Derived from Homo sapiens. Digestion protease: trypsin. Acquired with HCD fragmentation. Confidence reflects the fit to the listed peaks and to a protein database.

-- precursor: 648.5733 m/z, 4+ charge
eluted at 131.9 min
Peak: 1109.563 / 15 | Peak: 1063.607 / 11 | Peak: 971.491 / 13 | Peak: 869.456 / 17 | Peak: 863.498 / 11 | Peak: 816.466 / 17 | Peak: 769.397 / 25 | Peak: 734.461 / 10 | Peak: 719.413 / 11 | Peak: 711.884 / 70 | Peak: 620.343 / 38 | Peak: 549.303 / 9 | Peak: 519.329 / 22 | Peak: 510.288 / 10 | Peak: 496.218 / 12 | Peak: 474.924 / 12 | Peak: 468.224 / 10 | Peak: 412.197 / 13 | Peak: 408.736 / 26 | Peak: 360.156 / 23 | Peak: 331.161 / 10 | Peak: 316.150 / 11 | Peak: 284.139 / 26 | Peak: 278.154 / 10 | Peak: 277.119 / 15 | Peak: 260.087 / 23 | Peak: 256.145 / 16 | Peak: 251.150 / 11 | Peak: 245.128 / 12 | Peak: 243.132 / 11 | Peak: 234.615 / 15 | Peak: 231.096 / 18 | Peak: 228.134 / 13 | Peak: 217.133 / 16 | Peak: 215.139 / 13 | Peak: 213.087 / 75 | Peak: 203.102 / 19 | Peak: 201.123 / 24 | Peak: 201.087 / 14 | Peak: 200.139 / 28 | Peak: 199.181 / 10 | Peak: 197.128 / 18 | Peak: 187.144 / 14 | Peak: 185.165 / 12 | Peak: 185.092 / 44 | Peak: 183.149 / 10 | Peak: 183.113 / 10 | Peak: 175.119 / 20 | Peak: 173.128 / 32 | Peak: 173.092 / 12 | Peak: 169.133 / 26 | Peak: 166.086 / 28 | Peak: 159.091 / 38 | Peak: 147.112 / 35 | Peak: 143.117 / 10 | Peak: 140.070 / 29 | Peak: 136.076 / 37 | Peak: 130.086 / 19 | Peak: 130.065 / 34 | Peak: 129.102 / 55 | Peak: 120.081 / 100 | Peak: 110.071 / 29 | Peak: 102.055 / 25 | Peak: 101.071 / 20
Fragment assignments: imm. Q = 101.071, a1 = 102.055, imm. F = 120.081, y1-H2O = 129.102, y1-NH3 = 130.086, y1 = 147.112, imm. W = 159.091, a2 = 203.102, b2-H2O = 213.087, b2 = 231.096, SLD internal = 316.150, DPF internal = 360.156, PWQ internal = 412.197, y12+++ = 474.924, PDPW internal = 496.218, y4 = 519.329, y12++ = 711.884, y6 = 734.461, y13++ = 769.397, y7 = 863.498, y15++ = 869.456, y9 = 1063.607
Interpretation: ETPDPWQSLDPFDSLESKPFKK
Estimated confidence: 90%
Competing matches: none close
Formula: C119H175N27O38; Mass error: +1.9 ppm; Share of listed intensity explained: 45%; Bonds covered: 9 of 21; Protein: Condensin-2 complex subunit H2 (NCAPH2, Q6IBW4); Location: 312-333; Taxon: Homo sapiens; Precursor neutral mass: 2590.264 Da; Order taken from the database: E1-T2, P3-Q7, S8-L9, P11-D13, S14-L15, S17-K18, P19-K21